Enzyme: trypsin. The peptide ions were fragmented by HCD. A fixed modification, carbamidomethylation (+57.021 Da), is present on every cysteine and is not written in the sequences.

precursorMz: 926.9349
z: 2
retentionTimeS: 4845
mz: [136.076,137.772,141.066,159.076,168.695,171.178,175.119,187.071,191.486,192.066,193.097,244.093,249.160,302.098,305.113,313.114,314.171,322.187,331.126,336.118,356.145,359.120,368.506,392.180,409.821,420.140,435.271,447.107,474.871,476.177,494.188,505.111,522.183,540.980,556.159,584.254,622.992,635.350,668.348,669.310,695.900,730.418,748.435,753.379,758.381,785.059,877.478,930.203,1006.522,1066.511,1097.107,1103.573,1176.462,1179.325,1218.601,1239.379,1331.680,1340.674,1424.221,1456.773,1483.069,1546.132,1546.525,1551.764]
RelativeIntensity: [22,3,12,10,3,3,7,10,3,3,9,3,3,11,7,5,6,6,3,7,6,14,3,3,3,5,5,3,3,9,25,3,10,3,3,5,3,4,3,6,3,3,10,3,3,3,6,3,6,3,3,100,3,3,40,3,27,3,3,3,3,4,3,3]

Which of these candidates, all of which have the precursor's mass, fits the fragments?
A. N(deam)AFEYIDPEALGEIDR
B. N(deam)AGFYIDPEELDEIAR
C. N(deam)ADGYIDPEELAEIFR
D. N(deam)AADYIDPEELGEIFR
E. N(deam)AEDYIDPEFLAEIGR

C

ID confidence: confident, 99%
Peak labels: 136.08 = immonium Y, 159.08 = a2, 175.12 = y1, 187.07 = b2, 244.09 = internal ADG, 302.10 = b3, 314.17 = internal ELA, 322.19 = y2, 331.13 = a4, 336.12 = internal DGY, 356.15 = internal PEE, 359.12 = b4, 392.18 = internal YID, 435.27 = y3, 494.19 = a5, 522.18 = b5, 635.35 = y5, 669.31 = internal PEELAE, 730.42 = y6-H2O, 748.44 = y6, 877.48 = y7, 1006.52 = y8, 1103.57 = y9, 1218.60 = y10, 1331.68 = y11, 1551.76 = y13